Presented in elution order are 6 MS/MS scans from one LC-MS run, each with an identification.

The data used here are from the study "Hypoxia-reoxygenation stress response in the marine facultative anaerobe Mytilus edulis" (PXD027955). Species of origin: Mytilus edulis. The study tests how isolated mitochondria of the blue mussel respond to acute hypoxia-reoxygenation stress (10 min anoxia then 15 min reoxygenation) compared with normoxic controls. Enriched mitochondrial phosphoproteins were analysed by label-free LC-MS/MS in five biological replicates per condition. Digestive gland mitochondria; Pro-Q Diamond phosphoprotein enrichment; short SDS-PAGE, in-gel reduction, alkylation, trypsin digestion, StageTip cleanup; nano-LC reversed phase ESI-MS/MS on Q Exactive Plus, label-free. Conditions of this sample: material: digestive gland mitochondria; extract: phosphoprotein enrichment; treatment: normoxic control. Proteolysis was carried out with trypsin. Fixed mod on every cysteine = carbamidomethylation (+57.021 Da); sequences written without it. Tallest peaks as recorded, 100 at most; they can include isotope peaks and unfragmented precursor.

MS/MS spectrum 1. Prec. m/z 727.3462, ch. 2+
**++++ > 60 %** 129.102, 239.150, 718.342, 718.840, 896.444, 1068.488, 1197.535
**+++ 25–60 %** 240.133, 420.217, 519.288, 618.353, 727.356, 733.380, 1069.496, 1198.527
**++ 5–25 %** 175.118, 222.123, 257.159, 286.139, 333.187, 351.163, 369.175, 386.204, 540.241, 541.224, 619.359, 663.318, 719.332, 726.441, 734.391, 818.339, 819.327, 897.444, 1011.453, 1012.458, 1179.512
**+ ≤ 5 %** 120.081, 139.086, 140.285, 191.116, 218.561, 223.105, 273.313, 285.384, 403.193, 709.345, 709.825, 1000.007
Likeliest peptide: QKEGDYDVVSGTR
Certainty: high
Share of listed intensity explained: 73%; Neutral mass: 1452.678 Da
Annotated peaks: 175.118 y1 | 333.187 y3 | 420.217 y4 | 519.288 y5 | 618.353 y6 | 733.380 y7 | 896.444 y8 | 1068.488 y10 | 1197.535 y11 | 663.318 y12^2 | 257.159 b2 | 386.204 b3 | 403.193 y4-NH3 | 1179.512 y11-H2O | 239.150 b2-H2O | 240.133 b2-NH3 | 369.175 b3-NH3 | 540.241 b5-H2O | 541.224 b5-NH3 | 818.339 b7-H2O | 718.342 parent-H2O^2 | 619.359 y6 M+1 | 718.840 parent-H2O^2 M+1 | 897.444 y8 M+1 | 1069.496 y10 M+1

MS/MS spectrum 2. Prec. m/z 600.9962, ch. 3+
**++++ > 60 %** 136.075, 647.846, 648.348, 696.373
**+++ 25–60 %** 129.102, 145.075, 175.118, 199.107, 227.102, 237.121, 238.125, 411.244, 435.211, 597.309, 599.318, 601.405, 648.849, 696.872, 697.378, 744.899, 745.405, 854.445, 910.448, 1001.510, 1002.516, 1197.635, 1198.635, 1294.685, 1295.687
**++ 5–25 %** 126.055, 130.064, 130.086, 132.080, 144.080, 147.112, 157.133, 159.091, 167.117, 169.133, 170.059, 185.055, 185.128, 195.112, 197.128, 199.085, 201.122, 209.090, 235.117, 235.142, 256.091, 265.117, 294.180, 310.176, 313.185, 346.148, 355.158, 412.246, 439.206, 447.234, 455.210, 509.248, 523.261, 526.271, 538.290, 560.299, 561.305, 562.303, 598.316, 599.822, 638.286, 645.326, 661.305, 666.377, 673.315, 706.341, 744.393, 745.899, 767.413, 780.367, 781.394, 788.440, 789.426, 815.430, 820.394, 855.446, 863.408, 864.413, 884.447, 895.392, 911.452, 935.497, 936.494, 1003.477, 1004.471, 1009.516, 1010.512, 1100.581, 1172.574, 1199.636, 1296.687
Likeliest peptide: LAQPPPPVFSAVADHVR
Certainty: high
Share of listed intensity explained: 48%; Neutral mass: 1799.967 Da
Annotated peaks: 175.118 y1 | 411.244 y3 | 526.271 y4 | 597.309 y5 | 696.373 y6 | 767.413 y7 | 854.445 y8 | 1001.510 y9 | 1100.581 y10 | 1197.635 y11 | 599.318 y11^2 | 1294.685 y12 | 647.846 y12^2 | 744.899 y14^2 | 185.128 b2 | 313.185 b3 | 509.248 y4-NH3 | 167.117 b2-H2O | 157.133 a2 | 294.180 PPV internal | 412.246 y3 M+1 | 598.316 y5 M+1 | 599.822 y11^2 M+1 | 648.348 y12^2 M+1 | 648.849 y12^2 M+2 | 697.378 y6 M+1 | 745.405 y14^2 M+1 | 855.446 y8 M+1 | 1002.516 y9 M+1 | 1198.635 y11 M+1 | 1199.636 y11 M+2 | 1295.687 y12 M+1 | 1296.687 y12 M+2

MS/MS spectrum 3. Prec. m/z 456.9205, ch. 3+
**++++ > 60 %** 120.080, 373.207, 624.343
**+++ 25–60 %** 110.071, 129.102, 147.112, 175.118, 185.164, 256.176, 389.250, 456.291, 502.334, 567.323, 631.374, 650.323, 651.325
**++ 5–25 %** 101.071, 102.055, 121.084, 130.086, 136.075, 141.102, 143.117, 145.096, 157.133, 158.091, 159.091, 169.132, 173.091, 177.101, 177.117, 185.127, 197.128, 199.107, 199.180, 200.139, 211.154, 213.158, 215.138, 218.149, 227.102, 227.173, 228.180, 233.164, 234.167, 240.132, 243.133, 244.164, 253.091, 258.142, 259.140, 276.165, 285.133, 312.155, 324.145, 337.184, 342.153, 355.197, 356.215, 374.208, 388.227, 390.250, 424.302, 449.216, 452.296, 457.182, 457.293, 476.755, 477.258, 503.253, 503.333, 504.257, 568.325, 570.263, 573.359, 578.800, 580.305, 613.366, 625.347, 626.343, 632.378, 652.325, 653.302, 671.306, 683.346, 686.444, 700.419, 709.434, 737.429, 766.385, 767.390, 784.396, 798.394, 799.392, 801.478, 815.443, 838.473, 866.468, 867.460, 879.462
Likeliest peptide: VLGFHDLTIPEK
Certainty: high
Share of listed intensity explained: 33%; Neutral mass: 1367.740 Da
Annotated peaks: 147.112 y1 | 373.207 y3 | 700.419 y6 | 815.443 y7 | 476.755 y8^2 | 578.800 y10^2 | 213.158 b2 | 129.102 y1-H2O | 130.086 y1-NH3 | 258.142 y2-H2O | 355.197 y3-H2O | 626.343 y11-H2O^2 | 651.325 b6-H2O | 185.164 a2 | 342.153 GFH internal | 457.182 GFHD internal | 102.055 Imm-E | 110.071 Imm-H | 120.080 Imm-F | 121.084 Imm-F M+1 | 374.208 y3 M+1 | 477.258 y8^2 M+1 | 652.325 b6-H2O M+1

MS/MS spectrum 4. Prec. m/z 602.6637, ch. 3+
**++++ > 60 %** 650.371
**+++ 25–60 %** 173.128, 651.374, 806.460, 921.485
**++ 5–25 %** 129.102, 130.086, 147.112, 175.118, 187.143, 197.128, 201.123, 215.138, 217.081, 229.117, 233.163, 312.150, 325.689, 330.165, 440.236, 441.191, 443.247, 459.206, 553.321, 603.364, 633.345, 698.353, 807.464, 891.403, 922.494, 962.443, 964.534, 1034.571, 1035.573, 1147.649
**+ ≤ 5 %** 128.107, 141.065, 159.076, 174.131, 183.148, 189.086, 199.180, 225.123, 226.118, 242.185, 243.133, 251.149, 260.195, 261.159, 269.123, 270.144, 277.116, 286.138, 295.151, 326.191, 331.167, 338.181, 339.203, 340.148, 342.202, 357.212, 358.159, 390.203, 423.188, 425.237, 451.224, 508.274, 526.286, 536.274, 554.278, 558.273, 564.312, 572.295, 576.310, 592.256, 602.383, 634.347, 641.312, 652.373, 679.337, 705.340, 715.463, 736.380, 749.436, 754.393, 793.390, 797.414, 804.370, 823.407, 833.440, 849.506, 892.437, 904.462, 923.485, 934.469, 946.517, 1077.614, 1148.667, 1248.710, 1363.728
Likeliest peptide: TVELDTLLDGVPIQHR
Certainty: high
Share of listed intensity explained: 71%; Neutral mass: 1804.969 Da
Annotated peaks: 175.118 y1 | 440.236 y3 | 553.321 y4 | 650.371 y5 | 325.689 y5^2 | 749.436 y6 | 806.460 y7 | 921.485 y8 | 1034.571 y9 | 1147.649 y10 | 1248.710 y11 | 1363.728 y12 | 201.123 b2 | 330.165 b3 | 443.247 b4 | 558.273 b5 | 295.151 y2-NH3 | 633.345 y5-NH3 | 904.462 y8-NH3 | 425.237 b4-H2O | 641.312 b6-H2O | 754.393 b7-H2O | 173.128 a2 | 187.143 TL-CO internal | 189.086 DT-CO internal | 197.128 VP internal | 215.138 TL internal | 217.081 DT internal | 225.123 EL-H2O internal | 229.117 VE internal | 243.133 EL internal | 286.138 LDG internal | 339.203 PIQ internal | 340.148 ELD-H2O internal | 342.202 VEL internal | 358.159 ELD internal | 459.206 ELDT internal | 174.131 a2 M+1 | 326.191 y5^2 M+1 | 331.167 b3 M+1 | 634.347 y5-NH3 M+1 | 651.374 y5 M+1 | 652.373 y5 M+2 | 807.464 y7 M+1 | 922.494 y8 M+1 | 1035.573 y9 M+1

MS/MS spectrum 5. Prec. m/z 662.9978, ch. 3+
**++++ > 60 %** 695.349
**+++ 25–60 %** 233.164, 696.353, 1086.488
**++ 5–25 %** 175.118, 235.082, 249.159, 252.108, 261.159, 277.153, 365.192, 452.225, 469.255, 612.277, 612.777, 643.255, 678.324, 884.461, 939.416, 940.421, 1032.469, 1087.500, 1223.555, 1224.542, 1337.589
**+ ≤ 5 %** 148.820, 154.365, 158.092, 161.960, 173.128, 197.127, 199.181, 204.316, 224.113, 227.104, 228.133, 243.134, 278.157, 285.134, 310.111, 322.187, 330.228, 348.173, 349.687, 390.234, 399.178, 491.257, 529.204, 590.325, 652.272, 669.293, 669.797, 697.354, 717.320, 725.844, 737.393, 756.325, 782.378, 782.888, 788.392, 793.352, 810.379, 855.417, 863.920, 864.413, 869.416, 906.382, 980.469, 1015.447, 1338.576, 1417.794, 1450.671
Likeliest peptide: FLYLINHFEDPEFFR
Certainty: high
Share of listed intensity explained: 83%; Neutral mass: 1985.972 Da
Annotated peaks: 175.118 y1 | 322.187 y2 | 469.255 y3 | 695.349 y5 | 810.379 y6 | 939.416 y7 | 1086.488 y8 | 1223.555 y9 | 612.277 y9^2 | 1337.589 y10 | 669.293 y10^2 | 1450.671 y11 | 725.844 y11^2 | 782.378 y12^2 | 863.920 y13^2 | 261.159 b2 | 158.092 y1-NH3 | 452.225 y3-NH3 | 678.324 y5-NH3 | 793.352 y6-NH3 | 717.320 y11-NH3^2 | 884.461 b7-NH3 | 233.164 a2 | 224.113 NH-CO internal | 227.104 PE internal | 228.133 IN internal | 249.159 LY-CO internal | 252.108 NH internal | 277.153 LY internal | 285.134 HF internal | 365.192 INH internal | 399.178 NHF internal | 529.204 HFED internal | 278.157 LY internal M+1 | 612.777 y9^2 M+1 | 669.797 y10^2 M+1 | 696.353 y5 M+1 | 697.354 y5 M+2 | 940.421 y7 M+1 | 1087.500 y8 M+1

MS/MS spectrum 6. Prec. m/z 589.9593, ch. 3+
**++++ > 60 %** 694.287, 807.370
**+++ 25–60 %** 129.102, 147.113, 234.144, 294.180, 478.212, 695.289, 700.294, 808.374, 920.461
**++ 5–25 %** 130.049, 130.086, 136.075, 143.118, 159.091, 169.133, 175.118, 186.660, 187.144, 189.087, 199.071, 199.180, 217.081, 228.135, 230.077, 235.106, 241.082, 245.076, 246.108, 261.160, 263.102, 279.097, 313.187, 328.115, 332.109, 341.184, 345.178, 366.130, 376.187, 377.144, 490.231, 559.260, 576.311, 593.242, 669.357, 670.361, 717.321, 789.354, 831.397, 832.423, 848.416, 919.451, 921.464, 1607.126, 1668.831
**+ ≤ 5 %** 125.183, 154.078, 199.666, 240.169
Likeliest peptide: SGTIFDNILITDDESK
Certainty: high
Share of listed intensity explained: 69%; Neutral mass: 1766.856 Da
Annotated peaks: 147.113 y1 | 234.144 y2 | 478.212 y4 | 593.242 y5 | 694.287 y6 | 807.370 y7 | 920.461 y8 | 246.108 b3 | 848.416 b8 | 129.102 y1-H2O | 130.086 y1-NH3 | 345.178 y3-H2O | 789.354 y7-H2O | 341.184 b4-H2O | 717.321 b7-H2O | 189.087 TD-CO internal | 199.071 TD-H2O internal | 217.081 TD internal | 228.135 NI internal | 230.077 DN internal | 235.106 FD-CO internal | 245.076 DE internal | 261.160 IF internal | 263.102 FD internal | 332.109 TDD internal | 376.187 IFD internal | 377.144 FDN internal | 490.231 IFDN internal | 695.289 y6 M+1 | 808.374 y7 M+1 | 921.464 y8 M+1